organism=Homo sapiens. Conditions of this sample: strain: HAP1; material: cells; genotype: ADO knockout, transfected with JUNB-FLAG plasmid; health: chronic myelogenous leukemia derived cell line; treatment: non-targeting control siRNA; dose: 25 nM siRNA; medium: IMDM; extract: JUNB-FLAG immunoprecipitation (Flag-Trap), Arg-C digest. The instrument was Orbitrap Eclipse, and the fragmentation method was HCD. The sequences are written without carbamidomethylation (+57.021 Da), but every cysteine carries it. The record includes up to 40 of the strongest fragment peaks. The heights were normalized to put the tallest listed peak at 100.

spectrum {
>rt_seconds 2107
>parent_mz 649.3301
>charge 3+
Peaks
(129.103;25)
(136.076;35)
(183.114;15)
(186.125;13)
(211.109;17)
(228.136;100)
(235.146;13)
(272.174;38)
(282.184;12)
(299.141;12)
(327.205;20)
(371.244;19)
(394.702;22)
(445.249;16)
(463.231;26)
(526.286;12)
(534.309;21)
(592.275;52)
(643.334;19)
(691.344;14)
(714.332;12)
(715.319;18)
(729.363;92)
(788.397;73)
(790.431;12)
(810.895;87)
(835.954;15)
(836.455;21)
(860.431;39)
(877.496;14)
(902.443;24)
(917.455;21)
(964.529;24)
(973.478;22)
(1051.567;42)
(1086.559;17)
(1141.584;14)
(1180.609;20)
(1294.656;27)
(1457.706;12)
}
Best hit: QM(ox)SGAQIKIANPVEGSSGR - 90%
Molecular formula: C79H136N26O29S; Precursor error: -0.1 ppm; Intensity explained: 35%; Bonds covered: 8 of 18; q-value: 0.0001; Organism: Homo sapiens
Peak assignments: 394.702 -> y8++, 463.231 -> y5+, 592.275 -> y6+, 643.334 -> parent-H2O+++, 691.344 -> y7+, 714.332 -> b7-H2O+, 715.319 -> b7-NH3+, 788.397 -> y8+, 835.954 -> y17++, 836.455 -> y17++ M+1, 860.431 -> b8+, 902.443 -> y9+, 973.478 -> y10+, 1086.559 -> y11+, 1141.584 -> b11-NH3+
Probable co-eluting peptide: INVYYNESSSQKYVPR/3 at m/z 649.66, with 228.136 -> b2+, 272.174 -> y2+, 327.205 -> b3+, 371.244 -> y3+, 534.309 -> y4+, 877.496 -> y7+, 964.529 -> y8+, 1051.567 -> y9+, 1180.609 -> y10+, 1294.656 -> y11+